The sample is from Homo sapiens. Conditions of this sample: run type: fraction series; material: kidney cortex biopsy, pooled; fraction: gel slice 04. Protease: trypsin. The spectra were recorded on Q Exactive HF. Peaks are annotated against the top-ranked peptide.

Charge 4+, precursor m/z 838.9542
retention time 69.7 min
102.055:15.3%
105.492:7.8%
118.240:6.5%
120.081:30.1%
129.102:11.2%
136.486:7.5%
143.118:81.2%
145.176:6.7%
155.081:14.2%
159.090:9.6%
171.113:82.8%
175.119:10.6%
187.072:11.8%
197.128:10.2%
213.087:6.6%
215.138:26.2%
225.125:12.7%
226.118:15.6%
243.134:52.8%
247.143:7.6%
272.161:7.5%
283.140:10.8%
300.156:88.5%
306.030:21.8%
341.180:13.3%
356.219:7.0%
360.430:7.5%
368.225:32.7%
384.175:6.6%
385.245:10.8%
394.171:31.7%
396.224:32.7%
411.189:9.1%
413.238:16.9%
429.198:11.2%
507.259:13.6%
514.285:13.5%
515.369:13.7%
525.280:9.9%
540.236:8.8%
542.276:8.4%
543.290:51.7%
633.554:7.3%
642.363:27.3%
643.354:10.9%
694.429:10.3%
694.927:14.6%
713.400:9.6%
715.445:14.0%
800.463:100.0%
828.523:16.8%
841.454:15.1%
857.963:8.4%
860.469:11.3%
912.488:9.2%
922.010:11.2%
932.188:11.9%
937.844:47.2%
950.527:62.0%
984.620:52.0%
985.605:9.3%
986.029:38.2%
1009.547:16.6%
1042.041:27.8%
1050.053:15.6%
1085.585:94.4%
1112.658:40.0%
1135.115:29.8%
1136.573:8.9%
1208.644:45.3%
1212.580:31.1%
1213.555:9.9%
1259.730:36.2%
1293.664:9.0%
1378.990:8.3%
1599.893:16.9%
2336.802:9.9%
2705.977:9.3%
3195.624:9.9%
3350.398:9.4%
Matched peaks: y14++ (800.463), y21++ (1085.585), b3+ (300.156), b2+ (171.113), a2+ (143.118), y18++ (950.527), int. LE (243.134), y9+ (984.620), int. PGAGLF (543.290), y28+++ (937.844), y23++ (1208.644), y10+ (1112.658), y19++ (986.029), y11+ (1259.730), int. PGAGL (396.224), immonium F (120.081), y22++ (1135.115), int. LE-CO (215.138), b4+ (413.238), y14+ (1599.893), y7+ (828.523), y20++ (1050.053), int. PGA (226.118), immonium E (102.055), y12++ isotope (694.927), int. PG (155.081), y6+ (715.445), y4+ (515.369), a5+ (514.285), int. PDK (341.180), int. LE-H2O (225.125), int. AD (187.072), y17++ (922.010), int. PGAG (283.140), a4+ (385.245), y1+ (175.119), y12++ (694.429), y15++ (857.963), b5+ (542.276), int. FV (247.143), a3+ (272.161), int. LEL (356.219), int. DP (213.087)
Candidate: GLELEPGAGLFVAQAGGADPDKFQGVIAELKVR
Match probability: 0.99
Modifications: none; Chemical formula: C151H242N40O46; Cleavages seen: 21 of 32; Protein's organism: Homo sapiens